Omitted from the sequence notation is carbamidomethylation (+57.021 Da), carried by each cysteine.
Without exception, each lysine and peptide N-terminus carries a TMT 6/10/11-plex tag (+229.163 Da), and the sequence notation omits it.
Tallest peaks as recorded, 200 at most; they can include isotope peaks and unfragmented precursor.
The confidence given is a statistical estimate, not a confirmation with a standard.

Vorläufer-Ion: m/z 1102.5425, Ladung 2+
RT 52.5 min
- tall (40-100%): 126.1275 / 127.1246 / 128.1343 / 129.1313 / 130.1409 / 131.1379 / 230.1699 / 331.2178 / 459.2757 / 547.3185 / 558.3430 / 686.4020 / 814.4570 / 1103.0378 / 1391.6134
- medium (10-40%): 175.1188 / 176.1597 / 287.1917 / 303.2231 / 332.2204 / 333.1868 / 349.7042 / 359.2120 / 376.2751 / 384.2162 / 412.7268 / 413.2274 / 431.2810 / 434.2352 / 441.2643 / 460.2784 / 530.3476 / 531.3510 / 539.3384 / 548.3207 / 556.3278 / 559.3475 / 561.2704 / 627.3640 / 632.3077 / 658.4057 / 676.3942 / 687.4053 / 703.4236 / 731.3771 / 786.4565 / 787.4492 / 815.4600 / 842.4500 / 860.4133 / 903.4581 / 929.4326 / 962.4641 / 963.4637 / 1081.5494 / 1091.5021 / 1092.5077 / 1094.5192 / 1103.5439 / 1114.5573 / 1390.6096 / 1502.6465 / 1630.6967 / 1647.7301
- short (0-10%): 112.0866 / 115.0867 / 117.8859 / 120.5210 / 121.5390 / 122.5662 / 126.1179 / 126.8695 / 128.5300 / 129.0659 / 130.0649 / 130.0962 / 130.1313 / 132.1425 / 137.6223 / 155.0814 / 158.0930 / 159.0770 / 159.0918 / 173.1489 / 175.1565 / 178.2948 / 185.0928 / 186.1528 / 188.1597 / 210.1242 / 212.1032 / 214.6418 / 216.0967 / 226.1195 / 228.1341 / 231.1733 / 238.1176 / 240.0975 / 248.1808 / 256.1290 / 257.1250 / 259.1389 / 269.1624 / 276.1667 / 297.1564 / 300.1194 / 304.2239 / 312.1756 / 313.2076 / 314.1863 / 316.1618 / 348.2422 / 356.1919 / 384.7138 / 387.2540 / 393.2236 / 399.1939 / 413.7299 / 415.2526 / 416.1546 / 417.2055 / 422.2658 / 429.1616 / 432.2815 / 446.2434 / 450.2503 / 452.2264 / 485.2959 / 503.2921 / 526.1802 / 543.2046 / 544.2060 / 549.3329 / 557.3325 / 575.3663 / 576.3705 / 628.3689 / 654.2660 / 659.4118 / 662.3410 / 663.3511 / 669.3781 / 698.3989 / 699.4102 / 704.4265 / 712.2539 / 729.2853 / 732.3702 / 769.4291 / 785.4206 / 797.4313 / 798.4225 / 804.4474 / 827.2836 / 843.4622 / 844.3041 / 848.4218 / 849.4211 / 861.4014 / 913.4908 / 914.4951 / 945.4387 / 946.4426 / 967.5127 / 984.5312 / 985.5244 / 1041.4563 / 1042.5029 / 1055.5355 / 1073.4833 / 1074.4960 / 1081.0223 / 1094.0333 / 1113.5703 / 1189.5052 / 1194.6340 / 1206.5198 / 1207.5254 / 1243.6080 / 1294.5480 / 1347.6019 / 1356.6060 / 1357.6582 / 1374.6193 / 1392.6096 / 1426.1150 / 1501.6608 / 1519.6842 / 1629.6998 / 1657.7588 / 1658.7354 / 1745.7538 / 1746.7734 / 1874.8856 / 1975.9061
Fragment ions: {"112.0866": "immonium R-NH3", "126.1179": "reporter", "126.1275": "reporter", "127.1246": "reporter", "128.1343": "reporter", "129.1313": "reporter", "130.1313": "reporter", "130.1409": "reporter", "131.1379": "reporter", "132.1425": "reporter isotope", "158.0930": "y1-NH3+", "159.0770": "int TG", "159.0918": "immonium W", "175.1188": "y1+", "185.0928": "int PS", "226.1195": "int QP", "228.1341": "int QV", "230.1699": "whole tag", "231.1733": "whole tag isotope", "257.1250": "int QQ", "259.1389": "y2-NH3+", "276.1667": "y2+", "300.1194": "int PSD", "303.2231": "a1+", "304.2239": "a1+ isotope", "316.1618": "y3-NH3+", "331.2178": "b1+", "332.2204": "b1+ isotope", "333.1868": "y3+", "356.1919": "int QVQ", "416.1546": "int NWD", "417.2055": "y4-NH3+", "429.1616": "int PSDE", "431.2810": "a2+", "432.2815": "a2+ isotope", "434.2352": "y4+", "441.2643": "b2-H2O+", "459.2757": "b2+", "460.2784": "b2+ isotope", "530.3476": "a3+", "531.3510": "a3+ isotope", "543.2046": "int PSDEN", "544.2060": "int PSDEN isotope", "547.3185": "y5+", "548.3207": "y5+ isotope", "558.3430": "b3+", "559.3475": "b3+ isotope", "658.4057": "a4+", "659.4118": "a4+ isotope", "662.3410": "y6+", "669.3781": "b4-NH3+", "686.4020": "b4+", "687.4053": "b4+ isotope", "729.2853": "int PSDENW", "797.4313": "b5-NH3+", "814.4570": "b5+", "815.4600": "b5+ isotope", "848.4218": "y7+", "945.4387": "y8-NH3+", "962.4641": "y8+", "963.4637": "y8+ isotope", "1091.5021": "y9+", "1092.5077": "y9+ isotope", "1094.0333": "parent-NH3++", "1113.5703": "b8+", "1189.5052": "y10-NH3+", "1206.5198": "y10+", "1390.6096": "y12+", "1501.6608": "y13-NH3+", "1629.6998": "y14-NH3+", "1630.6967": "y14-NH3+ isotope", "1657.7588": "b12+"}
Proposed peptides:
- TQVQQPSDENWDLTGTR	99%
Elemental formula: C90[13C]4H147N26[15N]O34 | Precursor error: -0.2 ppm | Explained intensity: 57% | Backbone bonds with an ion: 15 of 16 | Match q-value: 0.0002 | Order not shown by the fragments: P6-S7

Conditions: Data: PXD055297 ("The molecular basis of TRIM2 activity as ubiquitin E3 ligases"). Species in the dataset: Homo sapiens and Mus musculus. The sample: method: TMT isobaric labelling, high pH reversed-phase fractionation, nanoLC-MS/MS DDA; fraction: fraction 7. Digestion of the proteins employed trypsin. Fragmentation was done with HCD.